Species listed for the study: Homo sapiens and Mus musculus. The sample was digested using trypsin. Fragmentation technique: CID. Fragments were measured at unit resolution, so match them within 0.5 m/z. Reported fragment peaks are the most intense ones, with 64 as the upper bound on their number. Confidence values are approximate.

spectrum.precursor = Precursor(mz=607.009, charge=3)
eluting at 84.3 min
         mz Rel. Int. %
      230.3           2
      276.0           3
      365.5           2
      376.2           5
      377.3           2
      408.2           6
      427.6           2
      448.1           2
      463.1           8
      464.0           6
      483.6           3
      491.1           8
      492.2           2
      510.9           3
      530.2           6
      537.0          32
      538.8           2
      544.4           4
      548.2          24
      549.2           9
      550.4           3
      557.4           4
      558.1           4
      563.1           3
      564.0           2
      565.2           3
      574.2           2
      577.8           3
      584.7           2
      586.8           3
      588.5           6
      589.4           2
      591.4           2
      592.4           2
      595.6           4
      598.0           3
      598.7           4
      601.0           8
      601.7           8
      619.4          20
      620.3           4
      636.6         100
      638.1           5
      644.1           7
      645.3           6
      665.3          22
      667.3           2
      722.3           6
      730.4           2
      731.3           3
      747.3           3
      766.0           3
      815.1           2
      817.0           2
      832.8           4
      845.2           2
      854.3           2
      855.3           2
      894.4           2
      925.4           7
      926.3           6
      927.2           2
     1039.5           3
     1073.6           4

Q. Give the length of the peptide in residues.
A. Its length is 13 residues.

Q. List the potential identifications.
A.
- [+229.1629]-SQQAPLAFQAGDK[+229.1629] (99%)

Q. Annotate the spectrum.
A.
* 376.2 = y1
* 463.1 = b7++
* 491.1 = y2
* 492.2 = y2 isotope
* 530.2 = y3-H2O
* 537.0 = b8++
* 548.2 = y3
* 549.2 = y3 isotope
* 619.4 = y4
* 620.3 = y4 isotope
* 636.6 = b10++
* 665.3 = b11++
* 722.3 = b12++
* 747.3 = y5
* 854.3 = b6
* 894.4 = y6
* 925.4 = b7

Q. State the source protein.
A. Chondroitin sulfate proteoglycan 4 (Cspg4, Q8VHY0, Mus musculus), residues 235 to 247.